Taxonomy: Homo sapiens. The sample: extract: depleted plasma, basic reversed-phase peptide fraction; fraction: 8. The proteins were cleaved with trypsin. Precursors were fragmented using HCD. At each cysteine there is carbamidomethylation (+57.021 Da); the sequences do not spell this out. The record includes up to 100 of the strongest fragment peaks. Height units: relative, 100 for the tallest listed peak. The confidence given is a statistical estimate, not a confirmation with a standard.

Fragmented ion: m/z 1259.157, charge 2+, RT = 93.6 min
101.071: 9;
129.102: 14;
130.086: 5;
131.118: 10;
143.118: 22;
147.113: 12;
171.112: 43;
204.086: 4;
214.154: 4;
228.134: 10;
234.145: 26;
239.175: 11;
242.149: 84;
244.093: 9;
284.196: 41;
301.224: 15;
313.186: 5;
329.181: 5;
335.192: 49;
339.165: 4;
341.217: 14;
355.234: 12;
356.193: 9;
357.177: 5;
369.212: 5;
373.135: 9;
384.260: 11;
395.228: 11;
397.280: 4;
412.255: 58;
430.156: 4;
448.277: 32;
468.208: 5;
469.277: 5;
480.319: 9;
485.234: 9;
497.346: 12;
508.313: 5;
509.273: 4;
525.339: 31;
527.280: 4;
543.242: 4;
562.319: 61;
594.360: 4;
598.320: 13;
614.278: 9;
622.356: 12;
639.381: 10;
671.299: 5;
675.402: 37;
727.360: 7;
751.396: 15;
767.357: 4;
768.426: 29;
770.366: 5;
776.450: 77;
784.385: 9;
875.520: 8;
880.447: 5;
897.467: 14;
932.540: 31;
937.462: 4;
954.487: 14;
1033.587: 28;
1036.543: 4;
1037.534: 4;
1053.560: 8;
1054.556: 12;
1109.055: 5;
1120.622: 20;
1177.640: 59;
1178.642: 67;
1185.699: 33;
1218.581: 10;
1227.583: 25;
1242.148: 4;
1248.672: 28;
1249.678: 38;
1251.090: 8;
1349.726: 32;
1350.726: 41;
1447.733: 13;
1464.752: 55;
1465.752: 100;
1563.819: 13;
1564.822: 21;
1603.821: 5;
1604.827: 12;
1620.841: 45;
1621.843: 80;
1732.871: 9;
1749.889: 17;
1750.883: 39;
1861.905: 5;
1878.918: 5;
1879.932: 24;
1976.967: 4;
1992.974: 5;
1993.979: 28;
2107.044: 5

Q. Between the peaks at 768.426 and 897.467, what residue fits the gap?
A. The gap is 129.041, which matches glutamate (E), residue mass 129.043.

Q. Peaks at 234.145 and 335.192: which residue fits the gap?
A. gap=101.047; residue=threonine (T); residue mass=101.048

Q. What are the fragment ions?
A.
y1 +K	147.113
y2 +S	234.145
y3 +T	335.192
y4 +L	448.277
y5 +N	562.319
y6 +L	675.402
y7 +T	776.450
y8 +V	875.520
y9 +G	932.540
y10 +T	1033.587
y11 +S	1120.622
y12 +G	1177.640
y13 +A	1248.672
y14 +T	1349.726
y15 +D	1464.752
y16 +V	1563.819
y17 +G	1620.841
y18 +E	1749.889
y19 +E	1878.918
y20 +N	1992.974
b2 +AV	171.112
b3 +L	284.196
b4 +Q	412.255
b5 +L	525.339
b6 +N	639.381
b7 +E	768.426
b8 +E	897.467
b9 +G	954.487
b10 +V	1053.560
y1-H2O	129.102
y1-NH3	130.086
y15-NH3	1447.733
y17-NH3	1603.821
y18-NH3	1732.871
y19-NH3	1861.905
y22-NH3²⁺	1109.055
b4-NH3	395.228
b5-NH3	508.313
b6-NH3	622.356
b7-NH3	751.396
b8-NH3	880.447
b9-NH3	937.462
a2	143.118
a4	384.260
a5	497.346
internal-LQ-CO	214.154
internal-LN	228.134
internal-LQ	242.149
internal-NE	244.093
internal-TLN	329.181
internal-LNE-H2O	339.165
internal-VLQ	341.217
internal-LQL	355.234
internal-QLN	356.193
internal-LNE	357.177
internal-NEE	373.135
internal-NEEG	430.156
internal-LQLN	469.277
internal-QLNE	485.234
Q immonium	101.071
y12 M+1	1178.642
y13 M+1	1249.678
y14 M+1	1350.726
y16 M+1	1564.822
y17 M+1	1621.843

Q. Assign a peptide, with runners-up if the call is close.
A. {"AVLQLNEEGVDTAGSTGVTLNLTSK": "secure"}